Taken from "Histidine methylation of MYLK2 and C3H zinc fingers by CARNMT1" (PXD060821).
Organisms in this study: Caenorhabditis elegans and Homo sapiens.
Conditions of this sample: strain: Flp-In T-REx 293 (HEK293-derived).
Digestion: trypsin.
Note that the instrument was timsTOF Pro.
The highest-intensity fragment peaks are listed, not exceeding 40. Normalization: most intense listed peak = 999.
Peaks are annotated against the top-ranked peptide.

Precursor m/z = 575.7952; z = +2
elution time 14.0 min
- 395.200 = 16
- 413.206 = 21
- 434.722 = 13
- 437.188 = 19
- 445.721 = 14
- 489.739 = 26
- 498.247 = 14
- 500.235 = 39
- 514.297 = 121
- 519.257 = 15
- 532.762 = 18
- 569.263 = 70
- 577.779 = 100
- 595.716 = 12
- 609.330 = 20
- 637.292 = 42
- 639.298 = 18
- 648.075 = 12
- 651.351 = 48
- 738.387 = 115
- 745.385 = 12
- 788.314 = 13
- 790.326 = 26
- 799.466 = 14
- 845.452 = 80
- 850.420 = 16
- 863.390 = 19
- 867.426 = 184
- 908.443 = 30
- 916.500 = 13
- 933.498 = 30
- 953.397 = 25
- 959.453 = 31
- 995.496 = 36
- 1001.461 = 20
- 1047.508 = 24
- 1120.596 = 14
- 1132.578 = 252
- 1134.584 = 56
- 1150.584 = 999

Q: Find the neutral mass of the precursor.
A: Neutral mass = 2 × (m/z − 1.00728) = 1149.576 Da.

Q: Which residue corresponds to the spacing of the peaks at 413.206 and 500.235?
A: The step is 87.029; serine (S) has residue mass 87.032 and matches it.

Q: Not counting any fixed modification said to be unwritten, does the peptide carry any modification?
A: Yes, the following: acetylation on the N-terminus.

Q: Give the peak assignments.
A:
y4: 514.297
y5: 651.351
y6: 738.387
y7: 867.426
y8: 995.496
y8^2+: 498.247
b3: 413.206
b4: 500.235
b5: 637.292
b7: 863.390
y7-NH3: 850.420
y8-NH3^2+: 489.739
b3-H2O: 395.200
b8-NH3: 959.453
prec: 1150.584

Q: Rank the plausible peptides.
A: (ac)-IQESHPELR (fairly confident)

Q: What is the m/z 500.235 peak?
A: Identity of m/z 500.235: b4 - the first 4 residues (IQES), charge 1+.

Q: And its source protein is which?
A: Sideroflexin-1 (SFXN1, Q9H9B4, Homo sapiens), residues 306 to 314.

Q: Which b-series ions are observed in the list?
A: b3, b4, b5 and b7.